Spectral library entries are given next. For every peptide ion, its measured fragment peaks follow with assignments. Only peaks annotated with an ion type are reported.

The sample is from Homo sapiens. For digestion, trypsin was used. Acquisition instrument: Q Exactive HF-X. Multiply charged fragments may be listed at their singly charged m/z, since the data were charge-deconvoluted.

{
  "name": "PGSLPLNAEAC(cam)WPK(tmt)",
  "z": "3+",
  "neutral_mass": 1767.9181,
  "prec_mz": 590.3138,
  "moz": [102.055, 133.043, 155.082, 159.092, 224.103, 230.170, 237.168, 242.114, 315.130, 325.187, 327.203, 337.187, 355.197, 376.276, 396.224, 452.250, 473.329, 525.268, 565.336, 596.307, 659.409, 662.351, 679.377, 750.416],
  "intensity": [7, 10, 4, 70, 6, 39, 10, 10, 2, 9, 7, 7, 8, 53, 7, 4, 100, 5, 4, 5, 4, 3, 3, 3],
  "ann": ["E immonium", "C(cam) immonium", "b2", "W immonium", "b3-H2O", "cleaved tag", "y2^2", "b3", "NAE internal", "PLN internal", "a4", "b4-H2O", "b4", "y1", "PLNA internal", "b5", "y2", "PLNAE internal", "b6", "PLNAEA internal", "y3", "b7-NH3", "b7", "b8"]
}
Reliability: high

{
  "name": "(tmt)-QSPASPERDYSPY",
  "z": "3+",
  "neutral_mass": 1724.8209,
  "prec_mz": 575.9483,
  "moz": [136.076, 157.097, 182.081, 185.092, 199.108, 227.103, 230.170, 256.129, 279.134, 330.234, 358.229, 417.266, 427.250, 445.261, 498.231, 585.356, 590.304, 613.351, 672.388, 680.839, 682.372, 700.383, 748.327, 926.478, 1026.453, 1113.486, 1197.607, 1419.708, 1429.692, 1447.703],
  "intensity": [22, 6, 5, 5, 4, 5, 46, 4, 100, 15, 38, 13, 11, 65, 6, 15, 5, 31, 9, 11, 5, 21, 10, 4, 16, 3, 74, 71, 22, 12],
  "ann": ["Y immonium", "SP-CO internal", "y1", "SP internal", "PE-CO internal", "PE internal", "cleaved tag", "SPA internal", "y2", "a1", "b1", "a2", "b2-H2O", "b2", "PERD internal", "a4", "b9-H2O^2", "b4", "a5", "b10^2", "b5-H2O", "b5", "PERDYS internal", "b7", "y8", "y9", "b9", "a11", "b11-H2O", "b11"]
}
Reliability: high

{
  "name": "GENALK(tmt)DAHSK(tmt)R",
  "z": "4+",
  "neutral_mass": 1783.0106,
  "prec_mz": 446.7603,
  "moz": [102.055, 110.071, 158.092, 159.076, 175.119, 187.071, 230.170, 471.770, 618.312, 756.467, 827.501, 1299.787, 1412.873, 1483.911, 1580.927, 1597.953],
  "intensity": [19, 100, 9, 21, 26, 11, 53, 6, 6, 5, 38, 16, 20, 22, 11, 38],
  "ann": ["E immonium", "H immonium", "y1-NH3", "a2", "y1", "b2", "cleaved tag", "y6^2", "b10-NH3^2", "y4", "y5", "y7", "y8", "y9", "y10-NH3", "y10"]
}
Reliability: high

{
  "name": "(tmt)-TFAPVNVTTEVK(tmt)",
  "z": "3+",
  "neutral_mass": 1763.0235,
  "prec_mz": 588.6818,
  "moz": [102.055, 120.081, 230.170, 311.172, 331.218, 376.276, 475.344, 478.286, 521.329, 549.324, 604.387, 646.377, 705.435, 717.451, 745.445, 806.483, 859.488],
  "intensity": [13, 13, 55, 17, 7, 57, 43, 23, 9, 100, 21, 21, 25, 8, 35, 19, 48],
  "ann": ["E immonium", "F immonium", "cleaved tag", "PVN internal", "b1", "y1", "y2", "b2", "a3", "b3", "y3", "b4", "y4", "a5", "b5", "y5", "b6"]
}
Reliability: high

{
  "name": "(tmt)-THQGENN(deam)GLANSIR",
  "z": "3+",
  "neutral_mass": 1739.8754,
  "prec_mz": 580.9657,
  "moz": [101.071, 102.055, 110.071, 112.087, 158.092, 175.119, 186.087, 187.071, 230.170, 234.642, 288.204, 303.223, 331.218, 358.205, 375.235, 440.209, 440.282, 450.267, 468.277, 472.251, 489.278, 568.340, 596.335, 636.329, 653.357, 673.400, 730.421, 754.404, 765.372, 782.400, 845.448, 896.436, 959.490, 1068.491, 1145.555],
  "intensity": [35, 10, 34, 7, 15, 67, 9, 7, 50, 14, 7, 8, 39, 7, 9, 10, 25, 10, 98, 8, 22, 18, 69, 11, 64, 17, 100, 24, 12, 35, 19, 18, 18, 9, 8],
  "ann": ["Q immonium", "E immonium", "H immonium", "R-NH3 immonium", "y1-NH3", "y1", "QG internal", "GE internal", "cleaved tag", "b2^2", "y2", "a1", "b1", "y3-NH3", "y3", "b6-NH3^2", "a2", "b2-H2O", "b2", "y4-NH3", "y4", "a3", "b3", "b4-NH3", "b4", "y6", "y7", "a5", "b5-NH3", "b5", "y8", "b6", "y9", "b8", "y11"]
}
Reliability: high